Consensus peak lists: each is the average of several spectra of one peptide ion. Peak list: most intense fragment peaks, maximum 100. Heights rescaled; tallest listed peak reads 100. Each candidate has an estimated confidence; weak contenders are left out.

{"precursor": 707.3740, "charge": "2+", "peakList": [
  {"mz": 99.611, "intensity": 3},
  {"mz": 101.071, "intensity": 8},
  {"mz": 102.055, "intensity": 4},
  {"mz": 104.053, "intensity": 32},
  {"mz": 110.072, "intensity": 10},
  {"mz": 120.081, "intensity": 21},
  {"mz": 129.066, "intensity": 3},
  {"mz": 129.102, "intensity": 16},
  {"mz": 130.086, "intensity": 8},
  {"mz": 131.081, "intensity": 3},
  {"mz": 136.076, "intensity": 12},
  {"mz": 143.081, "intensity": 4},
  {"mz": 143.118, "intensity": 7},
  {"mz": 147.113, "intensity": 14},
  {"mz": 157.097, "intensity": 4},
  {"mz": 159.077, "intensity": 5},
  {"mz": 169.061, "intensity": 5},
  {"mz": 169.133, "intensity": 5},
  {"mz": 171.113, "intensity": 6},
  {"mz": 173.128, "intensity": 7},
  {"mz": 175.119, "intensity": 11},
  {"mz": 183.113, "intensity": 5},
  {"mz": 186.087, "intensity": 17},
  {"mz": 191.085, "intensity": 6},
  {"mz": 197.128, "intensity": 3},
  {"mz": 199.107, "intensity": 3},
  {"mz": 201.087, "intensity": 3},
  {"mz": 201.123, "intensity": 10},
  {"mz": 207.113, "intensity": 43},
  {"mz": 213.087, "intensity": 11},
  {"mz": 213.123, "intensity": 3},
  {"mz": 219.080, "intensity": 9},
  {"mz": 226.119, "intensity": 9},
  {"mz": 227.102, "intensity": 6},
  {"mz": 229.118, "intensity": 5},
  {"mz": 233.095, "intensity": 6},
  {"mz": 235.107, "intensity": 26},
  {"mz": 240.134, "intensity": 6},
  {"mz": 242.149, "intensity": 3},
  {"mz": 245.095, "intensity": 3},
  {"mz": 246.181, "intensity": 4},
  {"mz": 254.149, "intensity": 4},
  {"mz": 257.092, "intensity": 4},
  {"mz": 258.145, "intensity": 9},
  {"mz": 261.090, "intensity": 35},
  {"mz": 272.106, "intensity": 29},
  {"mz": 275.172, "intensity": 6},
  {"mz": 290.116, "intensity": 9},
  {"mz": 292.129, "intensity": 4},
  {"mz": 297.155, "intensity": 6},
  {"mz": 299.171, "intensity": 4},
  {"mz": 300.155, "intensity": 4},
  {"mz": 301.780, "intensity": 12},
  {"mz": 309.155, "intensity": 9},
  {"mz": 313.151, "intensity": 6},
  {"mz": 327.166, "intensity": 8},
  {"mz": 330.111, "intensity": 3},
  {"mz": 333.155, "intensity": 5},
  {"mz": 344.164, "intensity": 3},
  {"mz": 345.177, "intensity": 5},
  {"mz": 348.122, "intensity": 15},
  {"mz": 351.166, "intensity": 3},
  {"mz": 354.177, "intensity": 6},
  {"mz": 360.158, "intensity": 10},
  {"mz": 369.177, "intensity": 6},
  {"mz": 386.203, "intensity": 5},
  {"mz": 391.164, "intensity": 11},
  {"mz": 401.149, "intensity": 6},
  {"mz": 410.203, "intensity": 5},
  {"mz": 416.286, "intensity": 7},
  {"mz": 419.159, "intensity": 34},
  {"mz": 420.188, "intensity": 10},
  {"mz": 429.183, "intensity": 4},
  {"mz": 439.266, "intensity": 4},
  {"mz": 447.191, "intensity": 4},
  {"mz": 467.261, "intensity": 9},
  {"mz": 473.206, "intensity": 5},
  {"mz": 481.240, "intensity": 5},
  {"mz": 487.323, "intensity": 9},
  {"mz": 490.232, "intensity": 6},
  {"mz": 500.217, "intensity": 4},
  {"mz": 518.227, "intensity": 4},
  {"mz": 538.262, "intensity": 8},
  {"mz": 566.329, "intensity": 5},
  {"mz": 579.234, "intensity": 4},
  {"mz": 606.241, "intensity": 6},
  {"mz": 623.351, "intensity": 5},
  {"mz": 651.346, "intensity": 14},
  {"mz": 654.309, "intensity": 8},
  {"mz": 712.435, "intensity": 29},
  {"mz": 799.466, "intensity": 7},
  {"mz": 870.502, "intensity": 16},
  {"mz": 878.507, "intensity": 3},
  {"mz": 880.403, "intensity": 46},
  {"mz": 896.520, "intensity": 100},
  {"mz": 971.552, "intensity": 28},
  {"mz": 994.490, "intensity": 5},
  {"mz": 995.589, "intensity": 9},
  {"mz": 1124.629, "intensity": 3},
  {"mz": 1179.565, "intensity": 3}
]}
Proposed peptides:
1. ASMEVPSPQAGIVK: confident
PTMs: none; Backbone bonds with an ion: 10 of 13; Source protein: Dihydrolipoyllysine-residue acetyltransferase component of pyruvate dehydrogenase complex (aceF, P06959); Residues: 42-55; Taxon: Escherichia coli; Residues whose order the peaks leave open: A1-S2, P8-Q9, G11-I12
Annotated peaks: immonium Q 101.071, immonium E 102.055, immonium M 104.053, y_1-H2O 129.102, y_1-NH3 130.086, a_2 131.081, y_1 147.113, b_2 159.077, AGI internal 242.149, y_2 246.181, b_3-H2O 272.106, b_3 290.116, PQA internal 297.155, SPQ internal 313.151, SME-H2O internal 330.111, SME internal 348.122, PQAG internal 354.177, MEV internal 360.158, a_4 391.164, b_4-H2O 401.149, PSPQ internal 410.203, y_4 416.286, b_4 419.159, SMEV internal 447.191, PQAGI internal 467.261, PSPQA internal 481.240, y_5 487.323, a_5 490.232, b_5-H2O 500.217, b_5 518.227, PSPQAG internal 538.262, PQAGIV internal 566.329, y_7 712.435, y_8 799.466, y_9-H2O 878.507, y_9 896.520, y_10 995.589, y_11 1124.629

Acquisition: Organism: Escherichia coli. Fragmentation by HCD.